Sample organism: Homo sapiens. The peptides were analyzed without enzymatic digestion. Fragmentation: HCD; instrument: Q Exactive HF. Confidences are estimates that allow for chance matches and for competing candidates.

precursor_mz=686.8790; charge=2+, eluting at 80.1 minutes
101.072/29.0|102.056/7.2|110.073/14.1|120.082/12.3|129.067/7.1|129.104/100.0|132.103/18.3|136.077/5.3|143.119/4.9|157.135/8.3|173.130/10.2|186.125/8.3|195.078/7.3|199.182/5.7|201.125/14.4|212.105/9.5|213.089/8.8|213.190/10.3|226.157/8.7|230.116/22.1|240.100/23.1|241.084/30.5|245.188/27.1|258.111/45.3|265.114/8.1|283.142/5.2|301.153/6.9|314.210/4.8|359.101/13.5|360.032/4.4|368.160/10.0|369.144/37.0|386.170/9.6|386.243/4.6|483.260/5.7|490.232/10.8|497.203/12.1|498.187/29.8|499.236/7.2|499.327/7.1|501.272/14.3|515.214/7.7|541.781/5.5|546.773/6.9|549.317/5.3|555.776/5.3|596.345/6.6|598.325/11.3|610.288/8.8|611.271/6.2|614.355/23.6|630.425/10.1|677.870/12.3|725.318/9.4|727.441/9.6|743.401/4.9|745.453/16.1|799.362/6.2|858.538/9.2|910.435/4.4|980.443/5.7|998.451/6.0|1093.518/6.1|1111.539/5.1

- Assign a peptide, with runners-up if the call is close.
  QEQEIDGKSLLL
Confidence: 0.99
Close rivals: none found

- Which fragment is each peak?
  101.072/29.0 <a(1)>|102.056/7.2 <Imm-E>|110.073/14.1 <none>|120.082/12.3 <none>|129.067/7.1 <none>|129.104/100.0 <none>|132.103/18.3 <y(1)>|136.077/5.3 <none>|143.119/4.9 <none>|157.135/8.3 <none>|173.130/10.2 <internal SL-CO>|186.125/8.3 <internal GK>|195.078/7.3 <none>|199.182/5.7 <none>|201.125/14.4 <internal SL>|212.105/9.5 <none>|213.089/8.8 <none>|213.190/10.3 <none>|226.157/8.7 <none>|230.116/22.1 <a(2)>|240.100/23.1 <b(2)-H2O>|241.084/30.5 <b(2)-NH3>|245.188/27.1 <y(2)>|258.111/45.3 <b(2)>|265.114/8.1 <none>|283.142/5.2 <none>|301.153/6.9 <internal DGK>|314.210/4.8 <internal SLL>|359.101/13.5 <none>|360.032/4.4 <none>|368.160/10.0 <b(3)-H2O>|369.144/37.0 <b(3)-NH3>|386.170/9.6 <b(3)>|386.243/4.6 <internal GKSL>|483.260/5.7 <none>|490.232/10.8 <none>|497.203/12.1 <b(4)-H2O>|498.187/29.8 <b(4)-NH3>|499.236/7.2 <b(9)-H2O 2+>|499.327/7.1 <none>|501.272/14.3 <none>|515.214/7.7 <b(4)>|541.781/5.5 <none>|546.773/6.9 <none>|549.317/5.3 <y(10)-H2O 2+>|555.776/5.3 <b(10)-H2O 2+>|596.345/6.6 <none>|598.325/11.3 <none>|610.288/8.8 <b(5)-H2O>|611.271/6.2 <b(5)-NH3>|614.355/23.6 <none>|630.425/10.1 <y(6)>|677.870/12.3 <p-H2O 2+>|725.318/9.4 <b(6)-H2O>|727.441/9.6 <y(7)-H2O>|743.401/4.9 <none>|745.453/16.1 <y(7)>|799.362/6.2 <none>|858.538/9.2 <y(8)>|910.435/4.4 <b(8)-H2O>|980.443/5.7 <none>|998.451/6.0 <b(9)-NH3>|1093.518/6.1 <none>|1111.539/5.1 <b(10)-NH3>

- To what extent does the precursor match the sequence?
  m/z (calc) = 686.8696; error = +13.7 ppm.